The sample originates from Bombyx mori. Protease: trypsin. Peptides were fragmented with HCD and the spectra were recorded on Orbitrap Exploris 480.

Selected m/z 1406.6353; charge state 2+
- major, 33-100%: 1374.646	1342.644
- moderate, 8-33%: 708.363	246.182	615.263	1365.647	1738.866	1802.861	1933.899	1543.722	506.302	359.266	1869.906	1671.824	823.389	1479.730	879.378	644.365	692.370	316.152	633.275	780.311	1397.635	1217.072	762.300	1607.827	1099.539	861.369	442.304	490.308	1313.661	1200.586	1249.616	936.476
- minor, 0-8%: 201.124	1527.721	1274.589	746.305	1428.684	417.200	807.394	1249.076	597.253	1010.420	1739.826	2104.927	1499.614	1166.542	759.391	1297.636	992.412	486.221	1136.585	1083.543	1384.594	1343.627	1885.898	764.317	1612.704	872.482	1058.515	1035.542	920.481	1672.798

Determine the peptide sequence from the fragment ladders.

With a charge of 2+, the precursor at m/z 1406.6353 amounts to 2811.256 Da as a neutral molecule.

Start at 19.018 (water plus a proton) and follow the y series from the C-terminus:
y2 246.182: +227.164 = a gap, perhaps K + V
y3 359.266: +113.084 = L/I
y4 506.302: +147.036 = M(+15.99)
y6 708.363: +202.061 = a gap, perhaps A + M, or D + S
y7 823.389: +115.026 = D
y8 936.476: +113.087 = L/I
y9 1099.539: +163.063 = Y
y10 1200.586: +101.047 = T
y11 1313.661: +113.075 = L/I
y13 1543.722: +230.061 = tentatively D + D
y14 1671.824: +128.102 = K
y15 1802.861: +131.037 = M
y16 1933.899: +131.038 = M
From the last y ion up to MH+: 878.36 = an unread stretch

With a proton (1.007) as the starting point, the b ladder from the N-terminus reads:
b2 201.124: +200.117 = a gap, perhaps L/I + S, or T + V
b3 316.152: +115.028 = D
b4 417.200: +101.048 = T
b6 633.275: +216.075 = a gap, perhaps D + T, or E + S
b7 780.311: +147.036 = M(+15.99)
b8 879.378: +99.067 = V
b9 1010.420: +131.042 = M
b ion 1384.594: +374.174 = an unread stretch
b ion 1499.614: +115.020 = D
b ion 1612.704: +113.090 = L/I
b ion 2104.927: +492.223 = an unread stretch

The complement of y 1543.722 lies 115.05 from b 1384.594: D

The steps fix [200.117 Da]DT[216.075 Da]M(ox)VMMKDDLTYLD[202.061 Da]M(ox)L[227.164 Da], where a mass stands for residues that they leave open. L is written for L/I.

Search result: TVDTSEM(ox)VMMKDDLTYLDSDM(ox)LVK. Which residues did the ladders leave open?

TV weighs 200.116, for the gap of 200.117.
SE weighs 216.075, for the gap of 216.075.
SD weighs 202.059, for the gap of 202.061.
VK weighs 227.163, for the gap of 227.164.
Peptide mass: 2811.257 Da (calculated).

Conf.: 99%
Peak annotations: 1374.65 precursor-CH4SO++, 708.36 y6, 246.18 y2, 615.26 b6-H2O, 1738.87 y15-CH4SO, 1802.86 y15, 1933.90 y16, 1543.72 y13, 506.30 y4, 359.27 y3, 1869.91 y16-CH4SO, 1671.82 y14, 823.39 y7, 1479.73 y13-CH4SO, 879.38 b8, 644.37 y6-CH4SO, 316.15 b3, 633.28 b6, 780.31 b7, 1397.64 precursor-H2O++, 1217.07 y21-CH4SO++, 762.30 b7-H2O, 1607.83 y14-CH4SO, 1099.54 y9, 861.37 b8-H2O, 442.30 y4-CH4SO, 1313.66 y11, 1200.59 y10, 936.48 y8, 201.12 b2, 417.20 b4, 1249.08 y21++, 1010.42 b9, 2104.93 b18, 1499.61 b13, 759.39 y7-CH4SO, 992.41 b9-H2O, 486.22 b5-H2O, 1136.59 y10-CH4SO, 1384.59 b12, 1612.70 b14, 1035.54 y9-CH4SO